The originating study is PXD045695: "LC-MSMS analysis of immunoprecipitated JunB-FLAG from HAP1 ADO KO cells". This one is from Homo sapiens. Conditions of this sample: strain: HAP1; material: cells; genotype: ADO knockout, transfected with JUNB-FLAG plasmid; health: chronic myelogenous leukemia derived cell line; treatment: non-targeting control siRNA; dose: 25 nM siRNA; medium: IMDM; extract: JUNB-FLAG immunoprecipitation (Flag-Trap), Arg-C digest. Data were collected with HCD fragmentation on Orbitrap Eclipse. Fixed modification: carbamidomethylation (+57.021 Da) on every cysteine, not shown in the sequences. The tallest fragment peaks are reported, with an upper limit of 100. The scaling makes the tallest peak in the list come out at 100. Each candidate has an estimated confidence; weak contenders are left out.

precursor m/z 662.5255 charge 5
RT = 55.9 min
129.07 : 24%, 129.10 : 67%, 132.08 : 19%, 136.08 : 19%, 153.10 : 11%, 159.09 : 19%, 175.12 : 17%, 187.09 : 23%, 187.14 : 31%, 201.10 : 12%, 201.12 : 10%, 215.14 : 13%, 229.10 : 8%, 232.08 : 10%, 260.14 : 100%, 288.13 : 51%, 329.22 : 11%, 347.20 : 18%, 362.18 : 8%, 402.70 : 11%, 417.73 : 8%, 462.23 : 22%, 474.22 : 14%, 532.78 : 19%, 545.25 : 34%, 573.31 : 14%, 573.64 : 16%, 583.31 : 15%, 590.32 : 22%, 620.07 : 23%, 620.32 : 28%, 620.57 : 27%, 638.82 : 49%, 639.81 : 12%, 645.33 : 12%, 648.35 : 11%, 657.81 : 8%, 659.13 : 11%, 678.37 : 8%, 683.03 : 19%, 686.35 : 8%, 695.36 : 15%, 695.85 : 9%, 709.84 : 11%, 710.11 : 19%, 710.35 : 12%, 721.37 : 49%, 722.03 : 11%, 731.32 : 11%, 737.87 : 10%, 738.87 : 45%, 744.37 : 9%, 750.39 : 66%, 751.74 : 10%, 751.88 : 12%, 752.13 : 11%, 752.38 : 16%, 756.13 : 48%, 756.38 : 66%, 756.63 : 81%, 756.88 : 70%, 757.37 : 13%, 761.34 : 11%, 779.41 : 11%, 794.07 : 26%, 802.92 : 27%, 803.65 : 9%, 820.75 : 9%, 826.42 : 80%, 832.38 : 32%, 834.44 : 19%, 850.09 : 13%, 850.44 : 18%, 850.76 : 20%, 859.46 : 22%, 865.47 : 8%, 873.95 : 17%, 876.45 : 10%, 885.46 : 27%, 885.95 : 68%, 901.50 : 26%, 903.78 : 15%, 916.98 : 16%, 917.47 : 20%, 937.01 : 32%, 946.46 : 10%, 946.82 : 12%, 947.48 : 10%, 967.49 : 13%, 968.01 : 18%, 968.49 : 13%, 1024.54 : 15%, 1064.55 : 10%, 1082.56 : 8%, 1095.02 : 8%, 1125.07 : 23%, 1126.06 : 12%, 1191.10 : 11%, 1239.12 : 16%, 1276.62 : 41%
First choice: TWGQKCAPMSDLTDLKSLPDTELMKDTAR
Match confidence: 99%
Mods: only the fixed ones
Elemental formula: C140H230N38O48S3
Precursor error: +0.7 ppm
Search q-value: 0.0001
Protein: Proliferation marker protein Ki-67 (MKI67, P46013)
Protein positions: 953-981
Precursor neutral mass: 3307.591 Da
Interpreted peaks:
imm(W)	159.09
y1	175.12
int. LT-CO	187.14
int. PM-CO	201.10
int. SL	201.12
int. LT	215.14
int. PM	229.10
int. CA	232.08
a2	260.14
b2	288.13
int. LKS	329.22
y3	347.20
y7²⁺	417.73
y4	462.23
int. GQKC	474.22
y9²⁺	532.78
y15³⁺	573.31
y15³⁺ isotope	573.64
y5	590.32
y11²⁺	638.82
y17³⁺	645.33
y18³⁺	683.03
y12-H2O²⁺	686.35
y12²⁺	695.36
y6	721.37
y13²⁺	738.87
y20³⁺	750.39
b6	761.34
y21³⁺	794.07
y14²⁺	802.92
y22³⁺	826.42
b7	832.38
y7	834.44
y23³⁺	850.09
y15²⁺	859.46
y16²⁺	916.98
y16²⁺ isotope	917.47
y8-NH3	946.46
y17²⁺	967.49
y9	1064.55
y20²⁺	1125.07
y22²⁺	1239.12
y11	1276.62